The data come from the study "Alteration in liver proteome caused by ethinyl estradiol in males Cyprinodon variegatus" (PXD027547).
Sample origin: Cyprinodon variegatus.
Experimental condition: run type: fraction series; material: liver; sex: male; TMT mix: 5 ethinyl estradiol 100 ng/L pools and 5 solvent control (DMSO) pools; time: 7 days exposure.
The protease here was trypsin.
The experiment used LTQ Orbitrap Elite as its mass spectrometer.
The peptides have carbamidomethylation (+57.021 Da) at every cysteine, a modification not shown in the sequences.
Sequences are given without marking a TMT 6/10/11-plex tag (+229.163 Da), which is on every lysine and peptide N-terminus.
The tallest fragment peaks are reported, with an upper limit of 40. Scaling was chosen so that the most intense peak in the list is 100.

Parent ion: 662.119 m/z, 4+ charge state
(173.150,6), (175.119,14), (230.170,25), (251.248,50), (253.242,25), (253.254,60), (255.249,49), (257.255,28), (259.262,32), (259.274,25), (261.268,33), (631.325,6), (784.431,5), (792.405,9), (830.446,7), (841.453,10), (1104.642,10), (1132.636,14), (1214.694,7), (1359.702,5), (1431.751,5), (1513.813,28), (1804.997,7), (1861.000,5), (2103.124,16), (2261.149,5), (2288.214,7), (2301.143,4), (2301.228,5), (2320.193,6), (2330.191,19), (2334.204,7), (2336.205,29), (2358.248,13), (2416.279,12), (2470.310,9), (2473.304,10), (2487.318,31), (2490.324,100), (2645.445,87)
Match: GASGESGKP[+15.9949]GEKGP[+15.9949]SGPTGLR, probability 0.20 or GASGESGKP[+15.9949]GEKGPSGP[+15.9949]TGLR, probability 0.20
Measured neutral mass: 2644.447 Da
Peak annotations (top candidate):
y1: 175.119
tag ion: 230.170
b5: 631.325
a8: 1104.642
b8: 1132.636
y10: 1214.694
b11: 1431.751
y13: 1513.813
b16: 2103.124
y19: 2288.214
b18: 2301.228
b19: 2358.248
precursor: 2645.445